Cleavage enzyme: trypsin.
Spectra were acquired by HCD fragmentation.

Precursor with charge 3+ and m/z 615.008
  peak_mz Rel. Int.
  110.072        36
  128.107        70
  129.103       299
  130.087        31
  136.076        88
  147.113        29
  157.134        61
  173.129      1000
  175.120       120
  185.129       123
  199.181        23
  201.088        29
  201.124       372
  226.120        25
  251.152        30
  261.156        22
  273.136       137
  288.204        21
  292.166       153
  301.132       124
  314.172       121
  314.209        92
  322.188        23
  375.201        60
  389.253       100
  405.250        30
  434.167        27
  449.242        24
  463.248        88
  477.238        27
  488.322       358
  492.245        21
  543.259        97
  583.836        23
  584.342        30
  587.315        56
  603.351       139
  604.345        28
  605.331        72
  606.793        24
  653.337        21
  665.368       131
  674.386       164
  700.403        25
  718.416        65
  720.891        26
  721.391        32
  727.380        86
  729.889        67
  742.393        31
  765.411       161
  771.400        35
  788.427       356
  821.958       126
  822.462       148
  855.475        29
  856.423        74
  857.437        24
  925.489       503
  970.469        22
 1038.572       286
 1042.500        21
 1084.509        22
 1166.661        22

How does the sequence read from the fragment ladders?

Given a precursor m/z of 615.008 and a charge of 3+, the neutral mass equals 1842.002 Da.

y ladder from the C-terminus, baseline water + proton = 19.018:
y1 175.120: +156.102 = R
y2 288.204: +113.084 = L/I
y3 389.253: +101.049 = T
y4 488.322: +99.069 = V
y5 603.351: +115.029 = D
y6 674.386: +71.035 = A
y7 788.427: +114.041 = N
y8 925.489: +137.062 = H
y9 1038.572: +113.083 = L/I
y10 1166.661: +128.089 = K
Taking the last y ion from MH+ leaves 676.35 = a gap, not read here

b series, N-terminal residue first, counted from a proton (1.007):
b2 201.124: +200.117 = possibly L/I + S, or T + V (order not shown)
b3 314.209: +113.085 = L/I

Given the precursor mass, the b ion at 314.209 and the y ion at 1166.661 break bonds that are 363.15 apart: a gap, not read here

These singly charged ions give only part of the sequence: [200.117]L[363.15]KLHNADVTLR. Mass does not tell L from I, so L stands for either.

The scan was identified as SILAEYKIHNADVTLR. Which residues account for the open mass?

200.117: SI, 200.116 by calculation
363.15: AEY, 363.143 by calculation
Whole peptide: calculated 1842.000 Da, measured 1842.002.

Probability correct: 0.99
Ion assignments:
ion	m/z
immonium H	110.072
immonium Y	136.076
internal LA-CO	157.134
a(2)	173.129
y(1)	175.120
internal LA	185.129
internal AE	201.088
b(2)	201.124
internal IH	251.152
y(2)	288.204
internal YK	292.166
internal LAE	314.172
b(3)	314.209
y(3)	389.253
internal YKI	405.250
y(8)++	463.248
internal LAEY	477.238
y(4)	488.322
internal AEYK	492.245
y(10)++	583.836
y(10)++ iso1	584.342
y(5)	603.351
y(11)++	665.368
y(6)	674.386
y(12)-H2O++	720.891
y(12)-H2O++ iso1	721.391
y(12)++	729.889
y(13)++	765.411
y(7)-NH3	771.400
y(7)	788.427
y(14)++	821.958
y(14)++ iso1	822.462
y(8)	925.489
y(9)	1038.572
y(10)	1166.661